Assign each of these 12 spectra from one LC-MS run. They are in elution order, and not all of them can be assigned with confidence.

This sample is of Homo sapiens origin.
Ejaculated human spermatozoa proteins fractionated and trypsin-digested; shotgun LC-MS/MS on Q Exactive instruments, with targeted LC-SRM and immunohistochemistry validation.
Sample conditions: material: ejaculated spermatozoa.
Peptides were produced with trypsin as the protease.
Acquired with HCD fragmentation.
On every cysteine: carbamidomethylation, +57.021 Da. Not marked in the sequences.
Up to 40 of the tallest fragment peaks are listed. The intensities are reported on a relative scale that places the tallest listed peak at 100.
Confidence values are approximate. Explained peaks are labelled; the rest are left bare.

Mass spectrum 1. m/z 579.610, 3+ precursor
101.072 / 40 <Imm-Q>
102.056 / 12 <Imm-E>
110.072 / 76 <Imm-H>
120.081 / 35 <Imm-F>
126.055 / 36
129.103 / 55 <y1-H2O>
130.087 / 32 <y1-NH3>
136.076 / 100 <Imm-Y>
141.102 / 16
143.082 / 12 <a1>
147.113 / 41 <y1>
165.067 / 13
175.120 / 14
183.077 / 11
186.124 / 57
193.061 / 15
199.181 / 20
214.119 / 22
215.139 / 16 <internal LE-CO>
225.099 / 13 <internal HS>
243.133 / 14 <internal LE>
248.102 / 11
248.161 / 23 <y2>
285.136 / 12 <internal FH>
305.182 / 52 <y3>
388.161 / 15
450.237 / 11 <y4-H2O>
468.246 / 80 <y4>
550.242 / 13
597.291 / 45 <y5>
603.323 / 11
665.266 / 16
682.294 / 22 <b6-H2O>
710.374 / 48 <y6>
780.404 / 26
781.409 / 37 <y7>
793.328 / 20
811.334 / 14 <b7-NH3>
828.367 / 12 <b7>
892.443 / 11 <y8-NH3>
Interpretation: [+42.0106]-QGTFHSQQALEYGTK
Confidence in the match: high, 90%

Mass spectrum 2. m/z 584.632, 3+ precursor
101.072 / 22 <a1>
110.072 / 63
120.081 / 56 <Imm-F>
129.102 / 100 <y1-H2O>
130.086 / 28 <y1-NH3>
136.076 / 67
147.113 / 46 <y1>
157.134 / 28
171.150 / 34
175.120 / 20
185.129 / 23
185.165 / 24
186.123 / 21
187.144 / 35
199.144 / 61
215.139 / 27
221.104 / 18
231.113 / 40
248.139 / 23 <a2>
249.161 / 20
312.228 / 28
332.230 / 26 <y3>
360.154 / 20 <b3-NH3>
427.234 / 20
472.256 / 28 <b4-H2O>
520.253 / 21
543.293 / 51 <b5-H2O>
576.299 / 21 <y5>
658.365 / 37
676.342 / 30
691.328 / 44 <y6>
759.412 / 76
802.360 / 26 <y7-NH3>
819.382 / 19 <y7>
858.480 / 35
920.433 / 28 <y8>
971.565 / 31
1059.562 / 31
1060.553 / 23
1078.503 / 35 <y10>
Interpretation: QFTLALGTTQDEN[+0.9840]GKK
Confidence in the match: high, 90%

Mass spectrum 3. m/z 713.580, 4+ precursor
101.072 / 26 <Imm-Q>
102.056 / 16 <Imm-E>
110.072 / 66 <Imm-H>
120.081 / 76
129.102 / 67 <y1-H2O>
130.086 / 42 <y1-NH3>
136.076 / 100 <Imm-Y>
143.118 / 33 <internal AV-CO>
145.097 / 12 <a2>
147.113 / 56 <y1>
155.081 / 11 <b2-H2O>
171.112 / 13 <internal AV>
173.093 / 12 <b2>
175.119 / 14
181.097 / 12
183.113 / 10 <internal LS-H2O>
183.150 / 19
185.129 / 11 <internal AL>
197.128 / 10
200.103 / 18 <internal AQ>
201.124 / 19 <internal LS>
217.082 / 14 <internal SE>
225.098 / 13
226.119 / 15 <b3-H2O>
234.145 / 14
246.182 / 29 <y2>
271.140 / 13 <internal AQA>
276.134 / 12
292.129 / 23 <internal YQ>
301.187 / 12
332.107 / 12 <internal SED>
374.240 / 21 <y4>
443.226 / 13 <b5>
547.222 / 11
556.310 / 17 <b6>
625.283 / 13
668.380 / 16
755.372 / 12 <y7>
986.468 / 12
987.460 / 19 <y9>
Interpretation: ATAQALYQLSEDADNCITMHEN[+0.9840]GAVK
Confidence in the match: high, 90%

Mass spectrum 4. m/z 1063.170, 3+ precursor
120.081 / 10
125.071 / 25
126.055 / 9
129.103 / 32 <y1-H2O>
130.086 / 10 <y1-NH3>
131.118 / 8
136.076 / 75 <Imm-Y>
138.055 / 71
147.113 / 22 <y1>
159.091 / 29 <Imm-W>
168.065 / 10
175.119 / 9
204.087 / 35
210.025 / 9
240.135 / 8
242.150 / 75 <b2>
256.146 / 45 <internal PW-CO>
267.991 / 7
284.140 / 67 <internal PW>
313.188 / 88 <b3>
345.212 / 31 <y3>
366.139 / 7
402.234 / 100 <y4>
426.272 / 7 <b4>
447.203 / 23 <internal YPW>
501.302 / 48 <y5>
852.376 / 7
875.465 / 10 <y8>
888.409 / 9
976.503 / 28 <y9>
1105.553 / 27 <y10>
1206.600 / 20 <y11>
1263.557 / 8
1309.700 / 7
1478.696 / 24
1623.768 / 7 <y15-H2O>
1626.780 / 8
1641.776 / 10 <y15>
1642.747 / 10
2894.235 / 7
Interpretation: IQAISDSDGVNYPWYGNTTETCTIVGPTK
Confidence in the match: high, 90%

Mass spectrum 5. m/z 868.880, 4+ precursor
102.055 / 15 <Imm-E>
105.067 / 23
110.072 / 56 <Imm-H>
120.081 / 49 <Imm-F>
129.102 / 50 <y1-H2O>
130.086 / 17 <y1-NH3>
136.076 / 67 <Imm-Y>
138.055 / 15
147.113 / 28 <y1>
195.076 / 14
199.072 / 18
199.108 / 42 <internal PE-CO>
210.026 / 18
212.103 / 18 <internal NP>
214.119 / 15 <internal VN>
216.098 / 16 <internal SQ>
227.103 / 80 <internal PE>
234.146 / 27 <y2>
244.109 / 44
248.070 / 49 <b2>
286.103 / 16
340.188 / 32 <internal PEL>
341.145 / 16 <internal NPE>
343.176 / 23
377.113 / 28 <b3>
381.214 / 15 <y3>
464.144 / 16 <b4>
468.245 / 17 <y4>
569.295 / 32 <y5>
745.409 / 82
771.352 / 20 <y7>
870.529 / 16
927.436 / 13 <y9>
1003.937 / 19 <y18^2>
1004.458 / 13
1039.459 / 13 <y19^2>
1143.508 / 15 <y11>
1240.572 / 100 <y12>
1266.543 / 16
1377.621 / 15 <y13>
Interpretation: SCESQYSVNPELATMSYFHPSEGVSDTSFSK as its M+1 isotope
Confidence in the match: moderate, 80%
Close rivals: SCESQYSVN[+0.9840]PELATMSYFHPSEGVSDTSFSK, very low, 5%
Either deamidation, or the instrument picked a heavier isotope.

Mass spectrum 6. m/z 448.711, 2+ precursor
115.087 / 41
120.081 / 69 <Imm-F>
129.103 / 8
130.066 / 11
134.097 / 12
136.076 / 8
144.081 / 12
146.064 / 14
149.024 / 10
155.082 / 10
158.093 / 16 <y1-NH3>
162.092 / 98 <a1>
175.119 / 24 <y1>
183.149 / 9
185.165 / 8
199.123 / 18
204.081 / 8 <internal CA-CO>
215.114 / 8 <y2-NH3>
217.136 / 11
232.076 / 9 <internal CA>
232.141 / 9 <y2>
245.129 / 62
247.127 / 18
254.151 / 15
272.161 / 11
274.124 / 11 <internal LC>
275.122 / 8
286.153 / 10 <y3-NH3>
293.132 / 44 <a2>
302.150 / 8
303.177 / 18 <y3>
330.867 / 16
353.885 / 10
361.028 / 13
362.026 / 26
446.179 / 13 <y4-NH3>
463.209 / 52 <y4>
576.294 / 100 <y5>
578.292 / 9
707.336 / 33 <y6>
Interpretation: [+42.0106]-FMLCAGR
Confidence in the match: very high, 99%

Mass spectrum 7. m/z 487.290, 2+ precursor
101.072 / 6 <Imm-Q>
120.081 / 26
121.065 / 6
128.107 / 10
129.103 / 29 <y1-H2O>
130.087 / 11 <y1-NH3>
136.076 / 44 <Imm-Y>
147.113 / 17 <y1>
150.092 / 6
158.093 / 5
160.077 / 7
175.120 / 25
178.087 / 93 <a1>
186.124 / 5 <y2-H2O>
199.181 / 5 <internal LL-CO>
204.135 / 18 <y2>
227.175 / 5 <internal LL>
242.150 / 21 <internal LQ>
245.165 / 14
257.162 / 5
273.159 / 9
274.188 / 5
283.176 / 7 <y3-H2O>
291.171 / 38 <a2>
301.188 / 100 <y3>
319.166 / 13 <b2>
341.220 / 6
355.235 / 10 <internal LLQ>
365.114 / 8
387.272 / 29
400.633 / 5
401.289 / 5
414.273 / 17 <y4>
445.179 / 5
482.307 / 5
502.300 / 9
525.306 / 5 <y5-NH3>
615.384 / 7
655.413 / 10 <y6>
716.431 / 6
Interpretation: [+42.0106]-YLLQLPGK
Confidence in the match: very high, 99%

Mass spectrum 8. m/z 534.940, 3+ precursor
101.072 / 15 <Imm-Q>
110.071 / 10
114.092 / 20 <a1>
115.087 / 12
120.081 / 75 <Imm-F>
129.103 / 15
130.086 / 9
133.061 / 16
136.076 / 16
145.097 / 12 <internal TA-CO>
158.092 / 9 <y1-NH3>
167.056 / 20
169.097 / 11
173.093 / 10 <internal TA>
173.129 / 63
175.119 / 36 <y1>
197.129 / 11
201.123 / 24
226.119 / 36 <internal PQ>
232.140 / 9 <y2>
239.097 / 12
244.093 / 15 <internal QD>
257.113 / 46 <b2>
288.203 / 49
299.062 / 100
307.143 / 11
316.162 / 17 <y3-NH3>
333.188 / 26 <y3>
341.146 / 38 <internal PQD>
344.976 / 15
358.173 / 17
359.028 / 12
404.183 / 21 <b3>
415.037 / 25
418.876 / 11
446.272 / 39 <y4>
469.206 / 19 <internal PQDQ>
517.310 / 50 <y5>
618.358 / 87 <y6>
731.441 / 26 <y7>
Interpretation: [+42.0106]-VDFPQDQLTALTGR
Confidence in the match: very high, 99%

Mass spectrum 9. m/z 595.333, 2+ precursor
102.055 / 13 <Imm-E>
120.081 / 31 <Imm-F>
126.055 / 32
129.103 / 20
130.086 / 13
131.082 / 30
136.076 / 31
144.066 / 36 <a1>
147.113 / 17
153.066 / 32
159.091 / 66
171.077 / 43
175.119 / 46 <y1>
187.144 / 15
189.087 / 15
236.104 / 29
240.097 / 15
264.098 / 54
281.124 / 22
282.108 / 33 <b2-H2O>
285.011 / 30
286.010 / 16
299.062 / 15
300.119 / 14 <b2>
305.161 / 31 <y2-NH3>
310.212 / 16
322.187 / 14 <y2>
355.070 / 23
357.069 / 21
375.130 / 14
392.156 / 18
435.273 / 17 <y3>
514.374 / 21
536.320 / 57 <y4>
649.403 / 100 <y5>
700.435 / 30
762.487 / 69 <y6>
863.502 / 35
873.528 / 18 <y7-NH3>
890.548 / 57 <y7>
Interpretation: [+42.0106]-EQQILTLFR
Confidence in the match: very high, 99%

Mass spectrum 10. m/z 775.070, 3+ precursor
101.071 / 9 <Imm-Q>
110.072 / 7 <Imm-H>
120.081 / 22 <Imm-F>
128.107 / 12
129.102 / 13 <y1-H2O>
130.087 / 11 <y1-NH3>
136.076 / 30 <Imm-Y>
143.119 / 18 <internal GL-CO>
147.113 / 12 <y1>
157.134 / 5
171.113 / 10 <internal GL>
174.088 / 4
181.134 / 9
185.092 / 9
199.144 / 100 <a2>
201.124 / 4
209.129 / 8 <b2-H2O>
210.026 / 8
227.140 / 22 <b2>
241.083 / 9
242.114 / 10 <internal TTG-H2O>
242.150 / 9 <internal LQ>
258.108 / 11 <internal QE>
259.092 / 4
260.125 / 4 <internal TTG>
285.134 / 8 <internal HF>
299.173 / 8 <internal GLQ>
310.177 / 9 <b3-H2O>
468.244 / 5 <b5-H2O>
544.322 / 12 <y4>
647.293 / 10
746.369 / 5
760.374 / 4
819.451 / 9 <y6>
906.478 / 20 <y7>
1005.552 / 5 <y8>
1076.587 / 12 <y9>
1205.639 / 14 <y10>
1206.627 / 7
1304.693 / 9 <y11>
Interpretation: [+42.0106]-AITTGLQEYVEAVSFQHFIK
Confidence in the match: high, 90%

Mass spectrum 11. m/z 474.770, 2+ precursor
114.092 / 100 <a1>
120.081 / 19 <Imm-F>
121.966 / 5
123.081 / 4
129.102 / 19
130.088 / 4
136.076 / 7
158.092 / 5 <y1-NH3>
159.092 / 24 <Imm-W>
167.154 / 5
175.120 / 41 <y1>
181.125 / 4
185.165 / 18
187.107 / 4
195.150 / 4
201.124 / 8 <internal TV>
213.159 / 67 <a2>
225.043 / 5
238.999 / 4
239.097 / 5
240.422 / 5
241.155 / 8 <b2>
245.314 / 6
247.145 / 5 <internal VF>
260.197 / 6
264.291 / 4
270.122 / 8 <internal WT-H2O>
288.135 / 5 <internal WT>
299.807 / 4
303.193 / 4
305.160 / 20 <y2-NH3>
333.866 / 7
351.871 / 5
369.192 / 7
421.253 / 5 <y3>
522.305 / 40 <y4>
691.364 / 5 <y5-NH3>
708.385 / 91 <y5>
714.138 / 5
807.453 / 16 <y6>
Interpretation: [+42.0106]-VVWTVFR
Confidence in the match: very high, 99%

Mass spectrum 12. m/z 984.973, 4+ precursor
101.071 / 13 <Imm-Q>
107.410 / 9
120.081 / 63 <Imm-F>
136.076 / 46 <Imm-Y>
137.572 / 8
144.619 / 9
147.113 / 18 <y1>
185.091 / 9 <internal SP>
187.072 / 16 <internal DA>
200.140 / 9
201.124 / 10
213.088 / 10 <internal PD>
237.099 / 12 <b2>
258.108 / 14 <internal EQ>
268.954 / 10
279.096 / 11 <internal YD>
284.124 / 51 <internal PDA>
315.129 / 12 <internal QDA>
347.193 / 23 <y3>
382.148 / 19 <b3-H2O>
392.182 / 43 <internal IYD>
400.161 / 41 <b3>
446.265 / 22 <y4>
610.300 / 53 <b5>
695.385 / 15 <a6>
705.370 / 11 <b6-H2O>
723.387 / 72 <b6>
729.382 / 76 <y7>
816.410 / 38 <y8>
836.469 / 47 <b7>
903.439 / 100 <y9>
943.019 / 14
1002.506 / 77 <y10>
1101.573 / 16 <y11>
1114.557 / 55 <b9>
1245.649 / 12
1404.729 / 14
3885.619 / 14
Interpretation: [+42.0106]-HGYPLIIYDVFPDACKEFQDAGEQVVSSPADVAEK
Confidence in the match: high, 90%